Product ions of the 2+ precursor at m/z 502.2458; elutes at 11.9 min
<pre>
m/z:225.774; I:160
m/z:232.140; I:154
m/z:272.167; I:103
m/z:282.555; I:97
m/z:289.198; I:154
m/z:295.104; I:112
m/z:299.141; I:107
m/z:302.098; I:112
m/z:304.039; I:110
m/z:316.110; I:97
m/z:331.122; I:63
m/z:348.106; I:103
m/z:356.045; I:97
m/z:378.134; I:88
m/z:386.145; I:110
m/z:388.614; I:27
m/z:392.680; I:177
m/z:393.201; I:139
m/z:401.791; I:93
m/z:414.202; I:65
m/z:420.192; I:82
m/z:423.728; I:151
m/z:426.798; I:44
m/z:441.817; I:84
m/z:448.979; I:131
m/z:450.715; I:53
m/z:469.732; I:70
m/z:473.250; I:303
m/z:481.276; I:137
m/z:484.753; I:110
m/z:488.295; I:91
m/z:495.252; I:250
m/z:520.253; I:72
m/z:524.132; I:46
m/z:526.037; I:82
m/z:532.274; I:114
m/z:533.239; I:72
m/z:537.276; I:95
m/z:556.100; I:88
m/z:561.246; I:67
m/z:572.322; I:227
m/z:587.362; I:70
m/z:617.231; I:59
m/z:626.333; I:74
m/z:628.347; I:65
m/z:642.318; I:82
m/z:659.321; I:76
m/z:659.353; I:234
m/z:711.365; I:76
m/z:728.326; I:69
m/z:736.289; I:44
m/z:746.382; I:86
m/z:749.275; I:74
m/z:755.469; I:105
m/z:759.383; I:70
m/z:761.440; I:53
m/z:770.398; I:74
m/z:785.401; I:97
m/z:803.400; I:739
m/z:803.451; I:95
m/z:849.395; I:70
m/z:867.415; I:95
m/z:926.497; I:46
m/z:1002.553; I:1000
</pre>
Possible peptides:
1. AEGSSVSNPR [0.99]
Modified residues: none; Elemental formula: C39H66N14O17; Error: +4.0 ppm; Matched intensity: 25%; Bond coverage: 6 of 9; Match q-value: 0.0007; Species: Caulobacter vibrioides; Order taken from the database: A1-E2, S7-N8, P9-R10
Identified fragments: 272.167 = y2, 393.201 = y8-H2O^2, 473.250 = y4, 572.322 = y5, 642.318 = y6-NH3, 659.353 = y6, 746.382 = y7, 785.401 = y8-H2O, 803.400 = y8

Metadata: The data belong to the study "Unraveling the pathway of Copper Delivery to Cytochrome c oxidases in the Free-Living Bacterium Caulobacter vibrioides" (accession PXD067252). Organism: Caulobacter vibrioides NA1000. Recorded for this sample: strain: NA1000; material: whole cells. Cleavage enzyme: trypsin. MS/MS acquired on timsTOF Pro.